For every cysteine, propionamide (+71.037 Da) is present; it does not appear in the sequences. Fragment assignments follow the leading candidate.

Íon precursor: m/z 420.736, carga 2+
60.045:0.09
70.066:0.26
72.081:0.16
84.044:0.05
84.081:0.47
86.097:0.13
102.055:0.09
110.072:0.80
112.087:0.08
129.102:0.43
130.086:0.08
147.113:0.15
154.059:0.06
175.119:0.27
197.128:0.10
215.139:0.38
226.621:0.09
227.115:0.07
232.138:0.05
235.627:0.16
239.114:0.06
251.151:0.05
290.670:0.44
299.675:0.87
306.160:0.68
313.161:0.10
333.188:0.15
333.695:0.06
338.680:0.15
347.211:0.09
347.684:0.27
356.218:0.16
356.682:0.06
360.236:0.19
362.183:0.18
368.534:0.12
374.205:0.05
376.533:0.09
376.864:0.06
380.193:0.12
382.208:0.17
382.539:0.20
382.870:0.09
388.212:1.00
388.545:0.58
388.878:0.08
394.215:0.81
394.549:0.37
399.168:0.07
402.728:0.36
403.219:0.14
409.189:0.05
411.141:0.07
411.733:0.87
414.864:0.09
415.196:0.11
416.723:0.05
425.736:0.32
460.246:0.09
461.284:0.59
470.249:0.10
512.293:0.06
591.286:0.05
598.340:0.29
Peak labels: 147.113 (y1), 360.236 (y3), 461.284 (y4), 598.340 (y5), 299.675 (y5++), 356.218 (y6++), 380.193 (b3), 347.684 (b6++), 129.102 (y1-H2O), 130.086 (y1-NH3), 290.670 (y5-H2O++), 347.211 (y6-H2O++), 362.183 (b3-H2O), 338.680 (b6-H2O++), 102.055 (a1), 215.139 (a2), 411.733 (precursor-H2O++), 239.114 (int. HT), 251.151 (int. LH), 84.044 (Imm-E-H2O), 84.081 (Imm-K-NH3), 86.097 (Imm-L/I), 110.072 (Imm-H), 112.087 (Imm-R-NH3)
Best match: ELHTGRK
Assignment confidence: 99%
Modified residues: none
Explained intensity: 48%
Cleavages seen: 5 of 6
Protein match: Large subunit GTPase 1 homolog (LSG1, Q9H089)
Protein positions: 375-381
Taxon: Homo sapiens
Observed mass: 839.457 Da

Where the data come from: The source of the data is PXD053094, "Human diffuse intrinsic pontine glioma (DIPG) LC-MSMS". The sample was obtained from Homo sapiens. The sample: material: anti-Flag immunoprecipitate from whole-cell lysate; extract: Flag affinity pull-down, SDS-PAGE gel bands. Protease for the digest: trypsin. Measured on Q Exactive HF (HCD).